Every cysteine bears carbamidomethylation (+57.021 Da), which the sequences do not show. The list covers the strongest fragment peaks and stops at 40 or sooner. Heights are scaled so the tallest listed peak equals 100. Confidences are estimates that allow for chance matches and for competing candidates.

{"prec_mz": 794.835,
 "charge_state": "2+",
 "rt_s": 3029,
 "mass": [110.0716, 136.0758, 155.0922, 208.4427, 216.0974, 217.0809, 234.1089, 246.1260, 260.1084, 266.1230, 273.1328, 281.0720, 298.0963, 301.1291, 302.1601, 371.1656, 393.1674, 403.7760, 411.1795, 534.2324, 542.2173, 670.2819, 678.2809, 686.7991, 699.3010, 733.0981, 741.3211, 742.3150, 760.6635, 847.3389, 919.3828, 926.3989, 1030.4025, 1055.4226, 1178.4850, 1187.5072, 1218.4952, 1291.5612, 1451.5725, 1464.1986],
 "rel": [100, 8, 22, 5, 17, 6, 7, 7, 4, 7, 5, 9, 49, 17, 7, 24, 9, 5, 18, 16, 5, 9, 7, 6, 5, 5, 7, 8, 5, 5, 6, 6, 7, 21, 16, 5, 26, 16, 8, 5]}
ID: HCIMQANAEYHQS, 99%
Formula: C65H97N21O22S2 | Calculated monoisotopic mass: 1587.6558 Da | Intensity explained: 80% | Bond coverage: 10 of 12 | Source protein: Programmed cell death 6-interacting protein (PDCD6IP, Q8WUM4) | Precursor neutral mass: 1587.655 Da | Order taken from the database: H1-C2, N7-A8
Peak labels: 234.1089 [y2]; 371.1656 [y3]; 534.2324 [y4]; 919.3828 [y8]; 1178.4850 [y10]; 1291.5612 [y11]; 298.0963 [b2]; 411.1795 [b3]; 542.2173 [b4]; 670.2819 [b5]; 741.3211 [b6]; 926.3989 [b8]; 1055.4226 [b9]; 1218.4952 [b10]; 678.2809 [b11^2+]; 742.3150 [b12^2+]; 216.0974 [y2-18]; 217.0809 [y2-17]; 1030.4025 [y9-17]; 393.1674 [b3-18]; 266.1230 [HQ internal]; 273.1328 [YH-28 internal]; 301.1291 [YH internal]; 110.0716 [H immonium]; 136.0758 [Y immonium]

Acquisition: The sample was taken from Homo sapiens. Fragmentation | HCD.